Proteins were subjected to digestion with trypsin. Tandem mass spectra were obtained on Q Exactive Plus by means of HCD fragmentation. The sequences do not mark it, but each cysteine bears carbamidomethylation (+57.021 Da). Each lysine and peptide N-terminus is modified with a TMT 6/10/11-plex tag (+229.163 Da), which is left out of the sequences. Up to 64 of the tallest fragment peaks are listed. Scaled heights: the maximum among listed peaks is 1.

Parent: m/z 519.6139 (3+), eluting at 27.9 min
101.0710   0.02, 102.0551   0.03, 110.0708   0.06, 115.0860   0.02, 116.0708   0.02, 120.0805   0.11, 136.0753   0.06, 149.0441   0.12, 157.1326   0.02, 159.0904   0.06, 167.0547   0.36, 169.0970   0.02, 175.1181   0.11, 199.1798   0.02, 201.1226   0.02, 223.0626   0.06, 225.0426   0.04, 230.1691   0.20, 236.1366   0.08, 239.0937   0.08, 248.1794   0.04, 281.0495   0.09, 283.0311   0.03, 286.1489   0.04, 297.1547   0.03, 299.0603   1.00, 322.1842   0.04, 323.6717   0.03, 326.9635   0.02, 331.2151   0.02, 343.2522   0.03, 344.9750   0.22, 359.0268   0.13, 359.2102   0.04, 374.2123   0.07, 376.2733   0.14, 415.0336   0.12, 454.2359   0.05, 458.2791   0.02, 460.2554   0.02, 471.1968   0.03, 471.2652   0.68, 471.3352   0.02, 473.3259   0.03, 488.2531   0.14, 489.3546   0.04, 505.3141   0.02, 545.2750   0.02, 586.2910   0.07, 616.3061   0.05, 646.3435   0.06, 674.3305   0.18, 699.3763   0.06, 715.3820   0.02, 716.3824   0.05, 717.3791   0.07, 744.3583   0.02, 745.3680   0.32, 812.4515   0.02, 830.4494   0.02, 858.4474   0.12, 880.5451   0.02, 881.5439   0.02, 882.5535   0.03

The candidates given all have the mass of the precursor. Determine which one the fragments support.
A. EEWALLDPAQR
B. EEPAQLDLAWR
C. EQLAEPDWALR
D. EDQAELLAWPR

A: EEWALLDPAQR. The b and y ions that match come to 12 for A, 3 for B, 2 for C and 2 for D.

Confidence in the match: 99%
Fragment matches:
* 471.2652 = y4
* 745.3680 = b4
* 230.1691 = intact tag
* 674.3305 = b3
* 488.2531 = b2
* 858.4474 = b5
* 175.1181 = y1
* 236.1366 = y4++
* 586.2910 = y5
* 374.2123 = y3
* 699.3763 = y6
* 159.0904 = imm. W
* 454.2359 = y4-NH3
* 286.1489 = y2-NH3
* 359.2102 = b1
* 102.0551 = imm. E
* 297.1547 = internal PAQ
* 331.2151 = a1
* 101.0710 = imm. Q
* 812.4515 = y7
* 460.2554 = a2